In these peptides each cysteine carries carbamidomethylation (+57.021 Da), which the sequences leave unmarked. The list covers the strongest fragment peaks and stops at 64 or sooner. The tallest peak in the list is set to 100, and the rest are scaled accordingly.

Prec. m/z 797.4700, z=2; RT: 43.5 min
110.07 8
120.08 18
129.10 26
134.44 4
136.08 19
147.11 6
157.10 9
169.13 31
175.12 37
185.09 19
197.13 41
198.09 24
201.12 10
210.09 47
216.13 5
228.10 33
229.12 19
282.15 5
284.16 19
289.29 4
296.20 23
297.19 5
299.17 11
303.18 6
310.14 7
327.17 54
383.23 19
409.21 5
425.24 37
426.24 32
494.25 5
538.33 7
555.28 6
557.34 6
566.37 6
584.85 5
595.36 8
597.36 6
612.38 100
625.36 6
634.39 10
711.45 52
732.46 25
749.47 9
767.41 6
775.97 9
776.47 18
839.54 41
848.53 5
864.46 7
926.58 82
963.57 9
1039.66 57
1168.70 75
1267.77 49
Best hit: [Carbamyl]-SPVVELSKVPLVQR, confident, 99%
Modifications: carbamylation on the N-terminus
Elemental formula: C71H124N20O21
Monoisotopic mass: 1592.9250 Da
Precursor mass error: +0.3 ppm
Matched intensity: 76%
Backbone bonds with an ion: 11 of 13
Protein match: Beta-adrenergic receptor kinase 1 (GRK2, P25098)
Protein's organism: Homo sapiens
Precursor neutral mass: 1592.925 Da
Order not shown by the fragments: P10-V12
Interpreted peaks: y5 = 612.38 | y8 = 926.58 | y10 = 1168.70 | y9 = 1039.66 | b3 = 327.17 | y6 = 711.45 | y11 = 1267.77 | b2-H2O = 210.09 | internal PV = 197.13 | y7 = 839.54 | y1 = 175.12 | internal PVVE = 425.24 | b2 = 228.10 | b4 = 426.24 | internal PV-CO = 169.13 | y13++ = 732.46 | internal PVV = 296.20 | internal VE = 229.12 | a3 = 299.17 | y11++ = 634.39 | internal LS = 201.12 | y5-NH3 = 595.36 | internal PVVELS = 625.36 | y2 = 303.18 | b5 = 555.28 | y10++ = 584.85 | internal SK = 216.13

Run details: The sample material stems from Homo sapiens. The sample: material: lung tissue; clinical group: lung squamous cell carcinoma tumor; method: label-free LC-MS/MS, Q Exactive, basic reversed-phase fractionation; fraction: bRPLC fraction 07. Proteolysis was carried out with trypsin. These are HCD spectra.